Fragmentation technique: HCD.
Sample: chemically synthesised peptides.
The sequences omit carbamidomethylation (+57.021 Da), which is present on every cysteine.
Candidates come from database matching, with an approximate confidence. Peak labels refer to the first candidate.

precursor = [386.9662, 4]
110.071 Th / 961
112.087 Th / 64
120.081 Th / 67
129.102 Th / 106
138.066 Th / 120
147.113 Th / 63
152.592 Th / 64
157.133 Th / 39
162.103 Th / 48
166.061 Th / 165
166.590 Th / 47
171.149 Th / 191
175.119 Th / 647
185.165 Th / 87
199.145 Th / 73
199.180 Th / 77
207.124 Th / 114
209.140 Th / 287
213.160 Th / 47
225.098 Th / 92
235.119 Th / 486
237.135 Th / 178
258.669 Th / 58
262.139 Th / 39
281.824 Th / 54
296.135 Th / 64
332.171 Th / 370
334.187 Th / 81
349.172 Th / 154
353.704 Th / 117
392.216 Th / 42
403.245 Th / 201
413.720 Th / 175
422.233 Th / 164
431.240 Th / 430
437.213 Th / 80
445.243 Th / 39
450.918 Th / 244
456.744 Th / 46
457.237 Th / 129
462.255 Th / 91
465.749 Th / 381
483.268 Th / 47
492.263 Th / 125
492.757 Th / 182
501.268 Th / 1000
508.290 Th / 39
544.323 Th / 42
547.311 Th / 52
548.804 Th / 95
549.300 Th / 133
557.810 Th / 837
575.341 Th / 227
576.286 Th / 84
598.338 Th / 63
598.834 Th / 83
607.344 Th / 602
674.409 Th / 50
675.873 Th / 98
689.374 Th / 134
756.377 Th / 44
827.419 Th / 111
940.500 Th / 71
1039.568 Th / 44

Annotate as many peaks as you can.
| m/z | ion |
|---|---|
| 175.12 | y1 +R |
| 437.21 | y3 +FD |
| 353.70 | y5 2+ +LR |
| 422.23 | y6 2+ +H |
| 281.82 | y6 3+ |
| 465.75 | y7 2+ +S |
| 501.27 | y8 2+ +A |
| 557.81 | y9 2+ +L |
| 607.34 | y10 2+ +V |
| 675.87 | y11 2+ +H |
| 450.92 | y11 3+ |
| 483.27 | y12 3+ +P |
| 332.17 | b3 +PPH |
| 166.59 | b3 2+ |
| 431.24 | b4 +V |
| 544.32 | b5 +L |
| 576.29 | y4-NH3 |
| 689.37 | y5-NH3 |
| 413.72 | y6-NH3 2+ |
| 456.74 | y7-H2O 2+ |
| 457.24 | y7-NH3 2+ |
| 492.26 | y8-H2O 2+ |
| 492.76 | y8-NH3 2+ |
| 548.80 | y9-H2O 2+ |
| 549.30 | y9-NH3 2+ |
| 598.34 | y10-H2O 2+ |
| 598.83 | y10-NH3 2+ |
| 403.25 | a4 |
| 185.17 | int VL-CO |
| 207.12 | int PH-CO |
| 209.14 | int HV-CO |
| 213.16 | int VL |
| 225.10 | int SH |
| 235.12 | int PH |
| 237.14 | int HV |
| 296.14 | int ASH |
| 334.19 | int PHV |
| 110.07 | immonium H |
| 112.09 | immonium R-NH3 |
| 120.08 | immonium F |

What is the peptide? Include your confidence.
PPHVLASHLRFDR
Match confidence: 99%
Lower-ranked matches: nothing close

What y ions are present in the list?
y1, y3, y5, y6, y7, y8, y9, y10, y11 and y12.

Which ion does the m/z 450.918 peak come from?
The signal at m/z 450.918 is annotated y11 3+: the last 11 residues (HVLASHLRFDR), charge 3+.